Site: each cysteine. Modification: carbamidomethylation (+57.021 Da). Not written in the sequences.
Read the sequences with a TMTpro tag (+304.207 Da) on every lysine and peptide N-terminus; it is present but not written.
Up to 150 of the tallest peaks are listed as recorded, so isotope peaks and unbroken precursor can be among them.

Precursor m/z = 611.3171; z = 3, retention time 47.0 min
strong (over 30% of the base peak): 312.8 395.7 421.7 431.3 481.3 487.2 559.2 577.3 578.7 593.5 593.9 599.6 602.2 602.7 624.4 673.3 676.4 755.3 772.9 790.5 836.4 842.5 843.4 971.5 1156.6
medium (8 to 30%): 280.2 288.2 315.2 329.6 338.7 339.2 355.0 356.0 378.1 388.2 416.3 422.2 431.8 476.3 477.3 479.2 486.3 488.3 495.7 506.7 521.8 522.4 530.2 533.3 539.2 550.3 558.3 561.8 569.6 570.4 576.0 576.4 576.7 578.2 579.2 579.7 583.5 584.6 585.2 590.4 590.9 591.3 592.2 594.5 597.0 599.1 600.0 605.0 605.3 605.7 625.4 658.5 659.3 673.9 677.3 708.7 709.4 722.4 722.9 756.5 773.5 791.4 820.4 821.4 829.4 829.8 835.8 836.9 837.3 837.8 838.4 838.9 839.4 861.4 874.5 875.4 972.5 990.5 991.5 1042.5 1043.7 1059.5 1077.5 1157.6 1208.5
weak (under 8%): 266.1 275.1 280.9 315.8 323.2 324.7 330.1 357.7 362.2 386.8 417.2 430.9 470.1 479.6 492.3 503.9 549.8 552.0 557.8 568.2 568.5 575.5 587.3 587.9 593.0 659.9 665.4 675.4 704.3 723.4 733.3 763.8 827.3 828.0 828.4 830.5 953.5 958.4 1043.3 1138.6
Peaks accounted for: 288.2 y2; 312.8 y5²⁺; 362.2 b1; 416.3 y3; 417.2 y3 M+1; 421.7 y7²⁺; 476.3 b2; 486.3 y8²⁺; 487.2 y4; 488.3 y4 M+1; 521.8 y9²⁺; 577.3 b3; 578.2 b3 M+1; 578.7 y10²⁺; 605.0 b9²⁺; 624.4 y5; 625.4 y5 M+1; 673.3 b10²⁺; 676.4 b4; 677.3 b4 M+1; 755.3 y6; 756.5 y6 M+1; 772.9 b12²⁺; 790.5 b5; 791.4 b5 M+1; 829.4 b13²⁺; 842.5 y7; 843.4 y7 M+1; 953.5 y8-H2O; 971.5 y8; 972.5 y8 M+1; 990.5 b7; 991.5 b7 M+1; 1042.5 y9; 1077.5 b8; 1138.6 y10-H2O; 1156.6 y10; 1157.6 y10 M+1; 1208.5 b9
Interpretation: GNTVNAESMHAQLR, near certain, 99%
PTMs: only the fixed ones | Chemical formula: C69[13C]7H127N23[15N]2O25S | Calculated monoisotopic mass: 1830.9331 Da | Error: -2.0 ppm | Share of listed intensity explained: 41% | Bond coverage: 13 of 13 | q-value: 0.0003 | Taxon: Streptomyces formicae

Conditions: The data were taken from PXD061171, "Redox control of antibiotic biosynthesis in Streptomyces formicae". This one is from Streptomyces formicae. Conditions of this sample: material: whole-cell biomass; medium: SFM agar; time: 5 days growth. Protease used: trypsin. The measurements used Orbitrap Eclipse as the mass spectrometer and CID for fragmentation. Fragment tolerance: 0.5 m/z.